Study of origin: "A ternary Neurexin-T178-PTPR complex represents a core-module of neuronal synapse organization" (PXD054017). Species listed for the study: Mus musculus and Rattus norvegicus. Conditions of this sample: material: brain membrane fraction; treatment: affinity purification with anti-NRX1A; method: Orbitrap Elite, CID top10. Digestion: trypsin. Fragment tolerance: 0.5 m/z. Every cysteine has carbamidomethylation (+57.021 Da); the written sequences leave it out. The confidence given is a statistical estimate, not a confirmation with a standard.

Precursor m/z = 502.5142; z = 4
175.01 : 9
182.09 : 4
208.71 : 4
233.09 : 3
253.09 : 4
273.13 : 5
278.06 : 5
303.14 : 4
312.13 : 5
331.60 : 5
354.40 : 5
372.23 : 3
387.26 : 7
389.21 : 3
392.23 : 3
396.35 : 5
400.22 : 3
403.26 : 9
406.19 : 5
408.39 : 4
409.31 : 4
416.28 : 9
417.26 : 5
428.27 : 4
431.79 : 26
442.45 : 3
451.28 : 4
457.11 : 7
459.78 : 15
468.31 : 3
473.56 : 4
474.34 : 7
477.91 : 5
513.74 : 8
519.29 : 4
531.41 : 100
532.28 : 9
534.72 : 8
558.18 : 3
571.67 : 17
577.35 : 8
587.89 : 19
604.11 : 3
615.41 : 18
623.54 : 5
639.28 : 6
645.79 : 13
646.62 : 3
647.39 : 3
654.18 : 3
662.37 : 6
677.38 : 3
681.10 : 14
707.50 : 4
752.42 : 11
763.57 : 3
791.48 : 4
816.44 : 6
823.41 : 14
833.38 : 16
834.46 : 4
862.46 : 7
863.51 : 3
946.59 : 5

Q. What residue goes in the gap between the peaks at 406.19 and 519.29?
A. A difference of 113.10 is observed; it matches leucine or isoleucine (L/I), residue mass 113.08.

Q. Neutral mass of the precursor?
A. Computed: 2006.028 Da. Method: (m/z − 1.00728) × 4.

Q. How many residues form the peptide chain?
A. Number of residues: 17.

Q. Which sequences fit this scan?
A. YNQLKDAIAQAEMDLKR, probability 0.99

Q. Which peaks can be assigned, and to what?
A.
175.01 y1
278.06 b2
303.14 y2
406.19 b3
416.28 y3
431.79 y7^2
519.29 b4
531.41 y4 or y9^2
587.89 y10^2
615.41 y16^3
647.39 b5
662.37 y5
681.10 y12^2
791.48 y6
833.38 b7
834.46 b7 isotope
862.46 y7
863.51 y7 isotope
946.59 b8

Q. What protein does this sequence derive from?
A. Calcium uniporter protein, mitochondrial (Mcu, Q3UMR5, Mus musculus), residues 316 to 332 (other genes whose proteins hold it: 1).

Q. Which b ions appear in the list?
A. b2, b3, b4, b5, b7 and b8.